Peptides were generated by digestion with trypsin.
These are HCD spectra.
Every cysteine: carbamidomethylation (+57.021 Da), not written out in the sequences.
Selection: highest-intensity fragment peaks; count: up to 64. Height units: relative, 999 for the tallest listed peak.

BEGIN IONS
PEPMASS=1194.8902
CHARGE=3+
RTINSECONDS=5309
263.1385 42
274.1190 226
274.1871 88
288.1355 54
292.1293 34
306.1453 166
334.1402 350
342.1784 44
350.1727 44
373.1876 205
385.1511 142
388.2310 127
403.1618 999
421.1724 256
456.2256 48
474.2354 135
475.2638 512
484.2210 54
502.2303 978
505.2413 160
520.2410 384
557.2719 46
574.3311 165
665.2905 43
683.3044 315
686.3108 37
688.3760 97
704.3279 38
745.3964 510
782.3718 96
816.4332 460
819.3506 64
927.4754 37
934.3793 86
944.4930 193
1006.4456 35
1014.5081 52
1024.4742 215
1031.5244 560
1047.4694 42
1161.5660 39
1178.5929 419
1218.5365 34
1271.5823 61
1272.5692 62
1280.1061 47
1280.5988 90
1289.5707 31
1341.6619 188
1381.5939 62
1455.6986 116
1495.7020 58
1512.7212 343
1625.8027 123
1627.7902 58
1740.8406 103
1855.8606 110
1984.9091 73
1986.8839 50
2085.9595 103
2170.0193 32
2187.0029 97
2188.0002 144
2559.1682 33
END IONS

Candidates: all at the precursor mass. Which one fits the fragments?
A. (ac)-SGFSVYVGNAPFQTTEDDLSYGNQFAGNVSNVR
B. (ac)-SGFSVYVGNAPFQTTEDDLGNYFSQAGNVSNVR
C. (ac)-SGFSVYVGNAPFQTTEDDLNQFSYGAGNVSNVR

B
Ion matches (b and y): 22 for A, 26 for B and 22 for C.

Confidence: very high
Ion assignments:
263.1385 → internal VY
274.1190 → internal GFS-H2O
274.1871 → y2
292.1293 → internal GFS
306.1453 → a3
334.1402 → b3
342.1784 → internal VGNA
350.1727 → internal SVY
373.1876 → internal PFQ
388.2310 → y3
403.1618 → b4-H2O
421.1724 → b4
474.2354 → internal PFQT
475.2638 → y4
502.2303 → b5-H2O
520.2410 → b5
574.3311 → y5
665.2905 → b6-H2O
683.3044 → b6
688.3760 → y6
704.3279 → internal PFQTTE
745.3964 → y7
782.3718 → b7
816.4332 → y8
944.4930 → y9
1024.4742 → b10
1031.5244 → y10
1161.5660 → y11-NH3
1178.5929 → y11
1271.5823 → y23-NH3²⁺
1341.6619 → y12
1455.6986 → y13
1495.7020 → y14-NH3
1512.7212 → y14
1625.8027 → y15
1740.8406 → y16
1855.8606 → y17
1984.9091 → y18
2085.9595 → y19
2187.0029 → y20
2188.0002 → y20 M+1
2559.1682 → y23